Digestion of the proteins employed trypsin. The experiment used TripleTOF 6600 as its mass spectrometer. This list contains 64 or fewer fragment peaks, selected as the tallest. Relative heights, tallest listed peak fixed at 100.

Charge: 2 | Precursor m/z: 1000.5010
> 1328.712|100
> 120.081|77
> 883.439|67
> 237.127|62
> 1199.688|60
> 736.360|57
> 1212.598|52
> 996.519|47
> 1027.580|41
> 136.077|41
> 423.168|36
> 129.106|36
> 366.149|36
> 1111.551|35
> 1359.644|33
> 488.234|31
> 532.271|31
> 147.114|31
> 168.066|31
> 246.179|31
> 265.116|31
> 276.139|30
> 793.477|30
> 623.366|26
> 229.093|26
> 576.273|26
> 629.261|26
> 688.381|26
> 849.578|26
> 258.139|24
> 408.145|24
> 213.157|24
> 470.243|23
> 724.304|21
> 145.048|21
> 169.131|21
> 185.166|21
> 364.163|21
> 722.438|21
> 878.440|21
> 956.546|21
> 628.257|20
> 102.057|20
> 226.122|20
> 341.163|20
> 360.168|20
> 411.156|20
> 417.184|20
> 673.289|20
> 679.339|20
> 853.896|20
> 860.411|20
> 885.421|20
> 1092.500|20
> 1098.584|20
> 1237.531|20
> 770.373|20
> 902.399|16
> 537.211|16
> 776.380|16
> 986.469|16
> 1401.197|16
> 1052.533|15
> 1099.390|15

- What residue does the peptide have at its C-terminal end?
  That is lysine (K).

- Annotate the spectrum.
  147.114 y1 +K, 246.179 y2 +V, 623.366 y5 +LTY, 722.438 y6 +V, 793.477 y7 +A, 956.546 y8 +Y, 1027.580 y9 +A, 1199.688 y11 +TA, 1328.712 y12 +E, 229.093 b3 +NGG, 902.399 b10, 1359.644 b15-H2O, 136.077 Imm-Y

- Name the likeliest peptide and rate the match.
  NGGASADVETAAYAVLTYVK
How sure: 99%

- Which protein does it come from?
  TEP1-F (Q8IT76), residues 1230 to 1249.

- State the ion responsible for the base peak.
  The signal at m/z 1328.712 is annotated y12: the last 12 residues (ETAAYAVLTYVK), charge 1+.

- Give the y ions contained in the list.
  y1, y2, y5, y6, y7, y8, y9, y11 and y12.

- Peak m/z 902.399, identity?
  m/z 902.399: b10, the first 10 residues (NGGASADVET), charge 1+.